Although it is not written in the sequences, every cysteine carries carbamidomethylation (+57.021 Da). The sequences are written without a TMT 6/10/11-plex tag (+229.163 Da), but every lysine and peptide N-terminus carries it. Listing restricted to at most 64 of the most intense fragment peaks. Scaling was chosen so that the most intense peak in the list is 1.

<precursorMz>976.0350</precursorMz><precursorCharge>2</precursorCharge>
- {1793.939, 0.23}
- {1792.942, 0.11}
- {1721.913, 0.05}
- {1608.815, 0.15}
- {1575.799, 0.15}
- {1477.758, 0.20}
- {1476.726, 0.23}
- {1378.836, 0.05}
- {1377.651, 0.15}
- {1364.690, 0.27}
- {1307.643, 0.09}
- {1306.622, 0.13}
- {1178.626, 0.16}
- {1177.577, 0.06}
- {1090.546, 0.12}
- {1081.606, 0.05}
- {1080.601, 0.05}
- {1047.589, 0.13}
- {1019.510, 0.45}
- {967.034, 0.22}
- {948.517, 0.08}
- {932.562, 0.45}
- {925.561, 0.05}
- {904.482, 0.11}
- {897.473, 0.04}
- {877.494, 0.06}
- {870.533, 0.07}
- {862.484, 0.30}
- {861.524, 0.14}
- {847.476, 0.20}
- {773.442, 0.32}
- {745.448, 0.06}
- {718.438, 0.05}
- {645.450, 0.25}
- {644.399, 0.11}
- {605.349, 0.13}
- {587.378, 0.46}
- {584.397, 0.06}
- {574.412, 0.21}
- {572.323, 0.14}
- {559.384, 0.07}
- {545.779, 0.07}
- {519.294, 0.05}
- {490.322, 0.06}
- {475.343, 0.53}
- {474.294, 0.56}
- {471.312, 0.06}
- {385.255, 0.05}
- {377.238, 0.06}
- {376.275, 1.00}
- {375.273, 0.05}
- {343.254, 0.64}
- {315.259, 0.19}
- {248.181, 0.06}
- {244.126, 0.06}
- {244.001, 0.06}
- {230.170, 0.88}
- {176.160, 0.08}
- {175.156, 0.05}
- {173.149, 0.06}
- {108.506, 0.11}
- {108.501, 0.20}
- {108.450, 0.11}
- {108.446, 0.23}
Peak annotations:
- 376.28: y1 +K
- 475.34: y2 +V
- 574.41: y3 +V
- 645.45: y4 +A
- 861.52: y6 +SE
- 932.56: y7 +A
- 1047.59: y8 +D
- 1178.63: y9 +M
- 1364.69: y11 +GE
- 1608.82: y13 +ML
- 343.25: b1 +L
- 474.29: b2 +M
- 587.38: b3 +L
- 644.40: b4 +G
- 773.44: b5 +E
- 904.48: b6 +M
- 1019.51: b7 +D
- 1090.55: b8 +A
- 1177.58: b9 +S
- 1306.62: b10 +E
- 1377.65: b11 +A
- 1476.73: b12 +V
- 1575.80: b13 +V
- 315.26: a1
- 559.38: a3
- 745.45: a5
- 967.03: p-H2O 2+
- 230.17: intact tag
Candidate: LMLGEMDASEAVVK
Posterior probability: 99%
Molecular formula: C79[13C]8H149N17[15N]2O26S2; Error: -0.9 ppm; Intensity explained: 70%; Bonds covered: 13 of 13; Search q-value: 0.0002; Protein: Chromosome partitioning protein ParA (DQK91_09210, A0A6P1ZHI6); Residues: 98-111; Protein's organism: Oceanidesulfovibrio marinus; Neutral mass: 1950.055 Da

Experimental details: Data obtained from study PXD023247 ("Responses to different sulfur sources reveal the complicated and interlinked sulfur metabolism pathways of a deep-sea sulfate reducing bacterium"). The analysed material came from Oceanidesulfovibrio marinus. The sample: run type: fraction series; strain: CS1; material: cells. The protease used was trypsin. The instrument was Q Exactive Plus, and the fragmentation method was HCD.